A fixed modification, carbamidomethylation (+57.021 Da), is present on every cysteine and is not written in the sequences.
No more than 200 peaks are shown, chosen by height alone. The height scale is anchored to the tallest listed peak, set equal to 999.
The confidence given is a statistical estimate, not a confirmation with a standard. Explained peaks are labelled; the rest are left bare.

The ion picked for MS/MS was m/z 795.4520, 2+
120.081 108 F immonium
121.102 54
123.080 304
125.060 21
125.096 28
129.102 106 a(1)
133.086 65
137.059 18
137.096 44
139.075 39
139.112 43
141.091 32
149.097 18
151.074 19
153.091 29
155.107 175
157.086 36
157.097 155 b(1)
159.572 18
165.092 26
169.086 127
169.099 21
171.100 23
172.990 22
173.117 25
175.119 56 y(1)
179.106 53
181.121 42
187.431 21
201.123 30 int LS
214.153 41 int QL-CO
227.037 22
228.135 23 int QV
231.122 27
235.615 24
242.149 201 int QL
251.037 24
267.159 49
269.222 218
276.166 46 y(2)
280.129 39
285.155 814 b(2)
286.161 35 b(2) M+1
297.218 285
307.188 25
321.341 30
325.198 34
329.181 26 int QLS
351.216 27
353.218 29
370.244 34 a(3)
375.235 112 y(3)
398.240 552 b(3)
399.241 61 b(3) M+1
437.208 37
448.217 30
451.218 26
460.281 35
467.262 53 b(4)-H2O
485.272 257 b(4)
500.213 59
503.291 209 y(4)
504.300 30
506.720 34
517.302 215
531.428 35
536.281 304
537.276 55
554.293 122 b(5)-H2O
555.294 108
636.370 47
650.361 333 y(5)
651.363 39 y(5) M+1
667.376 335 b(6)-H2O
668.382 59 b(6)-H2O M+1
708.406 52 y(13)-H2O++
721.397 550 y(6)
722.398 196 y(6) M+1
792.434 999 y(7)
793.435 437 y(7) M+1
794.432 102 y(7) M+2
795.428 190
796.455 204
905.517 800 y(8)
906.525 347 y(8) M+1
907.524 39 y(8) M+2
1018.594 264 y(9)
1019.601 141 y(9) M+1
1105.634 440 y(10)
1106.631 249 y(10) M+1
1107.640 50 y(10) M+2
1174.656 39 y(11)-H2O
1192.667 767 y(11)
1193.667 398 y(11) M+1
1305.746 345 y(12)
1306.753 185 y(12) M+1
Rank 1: (carb)-IQLSSLIAAFQVTR
Match probability: 0.99
Modified residues: carbamylation on the N-terminus
Elemental formula: C71H120N20O21
Calculated monoisotopic mass: 1588.8937 Da
Error: -2.7 ppm
Explained intensity: 74%
Protein match: Replication factor C subunit 5 (RFC5, P40937)
Residues: 320-333
Precursor neutral mass: 1588.889 Da

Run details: The sample derives from Homo sapiens. Experimental condition: run type: fraction series; strain: HEK293; material: cells; fraction: 08. Proteolytic enzyme: trypsin. Frag. method: HCD.